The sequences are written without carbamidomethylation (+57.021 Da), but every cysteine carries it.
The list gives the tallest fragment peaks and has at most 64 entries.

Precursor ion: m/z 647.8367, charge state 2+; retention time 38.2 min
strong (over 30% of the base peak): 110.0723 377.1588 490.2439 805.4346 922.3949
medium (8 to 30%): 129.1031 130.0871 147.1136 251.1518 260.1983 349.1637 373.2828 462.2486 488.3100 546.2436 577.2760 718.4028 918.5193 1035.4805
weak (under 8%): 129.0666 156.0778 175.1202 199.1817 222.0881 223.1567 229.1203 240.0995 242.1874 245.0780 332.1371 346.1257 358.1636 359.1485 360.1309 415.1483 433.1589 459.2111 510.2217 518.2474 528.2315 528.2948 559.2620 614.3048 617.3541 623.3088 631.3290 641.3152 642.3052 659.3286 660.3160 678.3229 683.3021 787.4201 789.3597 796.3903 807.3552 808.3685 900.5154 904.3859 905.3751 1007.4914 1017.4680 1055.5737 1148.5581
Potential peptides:
1. (pyro)-QQHLSTEDLIK, probability 0.99
Mods: cyclisation to pyroglutamate on the N-terminus
Calculated monoisotopic mass: 1293.6565 Da
Mass error: +1.8 ppm
Source protein: Centrosomal protein of 76 kDa (CEP76, Q8TAP6)
Position in protein: 44-54
Residues the ladder does not order: Q1-Q2
Fragment matches:
110.0723  imm H
129.1031  y1-H2O
130.0871  y1-NH3
147.1136  y1
222.0881  b2-H2O
223.1567  int(HL-CO)
229.1203  int(DL)
240.0995  b2
242.1874  y2-H2O
245.0780  int(ED)
251.1518  int(HL)
260.1983  y2
346.1257  int(TED)
349.1637  a3
358.1636  int(EDL)
359.1485  b3-H2O
360.1309  b3-NH3
373.2828  y3
377.1588  b3
433.1589  int(STED)
459.2111  int(TEDL)
462.2486  a4
488.3100  y4
490.2439  b4
518.2474  b9^2
528.2948  y9^2
559.2620  b5-H2O
577.2760  b5
617.3541  y5
660.3160  b6-H2O
678.3229  b6
718.4028  y6
787.4201  y7-H2O
789.3597  b7-H2O
805.4346  y7
900.5154  y8-H2O
904.3859  b8-H2O
905.3751  b8-NH3
918.5193  y8
922.3949  b8
1007.4914  a9
1017.4680  b9-H2O
1035.4805  b9
1055.5737  y9
1148.5581  b10

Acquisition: Sample: Homo sapiens. Tandem mass spectra were obtained by HCD.